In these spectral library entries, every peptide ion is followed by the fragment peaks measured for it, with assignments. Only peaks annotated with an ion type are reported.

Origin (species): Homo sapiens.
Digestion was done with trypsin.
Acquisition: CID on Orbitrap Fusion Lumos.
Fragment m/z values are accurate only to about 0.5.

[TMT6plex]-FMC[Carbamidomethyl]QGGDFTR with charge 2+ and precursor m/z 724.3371
349.27  6 = a_1;
377.28  14 = b_1;
406.24  3 = y_3-17;
423.23  52 = y_3;
480.36  3 = a_2;
508.30  11 = b_2;
640.38  3 = a_3;
652.35  9 = y_6;
668.34  9 = b_3;
715.61  18 = precursor-18^2+;
763.38  3 = y_7-17;
768.40  3 = a_4;
780.42  4 = y_7;
796.41  11 = b_4;
853.46  5 = b_5;
910.48  6 = b_6;
940.48  14 = y_8;
1025.56  100 = b_7;
1071.46  24 = y_9;
1172.51  10 = b_8;
1273.58  11 = b_9
Conf.: very strong, 99%

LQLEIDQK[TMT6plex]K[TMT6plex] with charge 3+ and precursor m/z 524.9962
225.20  3 = b_2-17;
242.16  13 = b_2;
355.26  4 = b_3;
367.37  3 = y_2^2+;
376.28  8 = y_1;
431.38  7 = y_3^2+;
484.33  4 = b_4;
488.93  18 = y_4^2+;
545.45  18 = y_5^2+;
597.42  3 = b_5;
599.50  8 = b_8^2+;
610.01  26 = y_6^2+;
666.50  100 = y_7^2+;
712.40  1 = b_6
Conf.: very strong, 99%